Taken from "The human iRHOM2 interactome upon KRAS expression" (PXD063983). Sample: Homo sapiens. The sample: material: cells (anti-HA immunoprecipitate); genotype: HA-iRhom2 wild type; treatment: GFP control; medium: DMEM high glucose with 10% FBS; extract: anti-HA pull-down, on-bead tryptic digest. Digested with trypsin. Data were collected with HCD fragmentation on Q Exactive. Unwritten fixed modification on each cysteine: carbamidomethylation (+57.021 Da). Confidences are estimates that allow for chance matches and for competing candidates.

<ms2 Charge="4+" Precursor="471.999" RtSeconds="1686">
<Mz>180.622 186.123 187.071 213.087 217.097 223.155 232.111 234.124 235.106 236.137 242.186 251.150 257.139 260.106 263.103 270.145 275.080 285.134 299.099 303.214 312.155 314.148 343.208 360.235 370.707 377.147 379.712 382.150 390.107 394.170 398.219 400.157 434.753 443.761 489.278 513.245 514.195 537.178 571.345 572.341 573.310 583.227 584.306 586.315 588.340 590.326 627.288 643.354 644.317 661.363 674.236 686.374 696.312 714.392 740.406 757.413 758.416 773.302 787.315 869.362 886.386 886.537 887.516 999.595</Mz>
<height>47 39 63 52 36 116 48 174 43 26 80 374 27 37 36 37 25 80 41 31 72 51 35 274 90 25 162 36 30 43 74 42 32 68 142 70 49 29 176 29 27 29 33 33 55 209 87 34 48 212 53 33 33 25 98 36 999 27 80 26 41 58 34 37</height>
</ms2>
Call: LHFDNCVLKPATEGKR
ID confidence: high, 99%
Molecular formula: C82H133N25O24S | Monoisotopic mass: 1883.9676 Da | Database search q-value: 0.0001 | Protein match: ATPase family AAA domain-containing protein 3B (ATAD3B, Q5T9A4) | Position in protein: 487-502 | Taxon: Homo sapiens | Order taken from the database: L1-H2, K15-R16
Annotation: y(3)^2 180.62 | int. GK 186.12 | int. EG 187.07 | a(2) 223.16 | int. CV-CO 232.11 | int. FD-CO 235.11 | y(4)-H2O^2 236.14 | int. LK 242.19 | b(2) 251.15 | int. HF-CO 257.14 | int. CV 260.11 | int. FD 263.10 | int. PAT 270.15 | int. NC 275.08 | int. HF 285.13 | y(2) 303.21 | b(5)^2 314.15 | y(3)-NH3 343.21 | y(3) 360.24 | y(7)-H2O^2 370.71 | int. FDN 377.15 | y(7)^2 379.71 | int. DNC 390.11 | b(3) 398.22 | y(8)-H2O^2 434.75 | y(8)^2 443.76 | y(4) 489.28 | b(4) 513.25 | int. FDNC 537.18 | int. PATEGK 584.31 | y(5) 590.33 | b(5) 627.29 | y(6)-H2O 643.35 | y(6) 661.36 | y(7)-H2O 740.41 | y(7) 758.42 | b(6) 787.32 | b(7)-NH3 869.36 | b(7) 886.39 | y(9) 999.60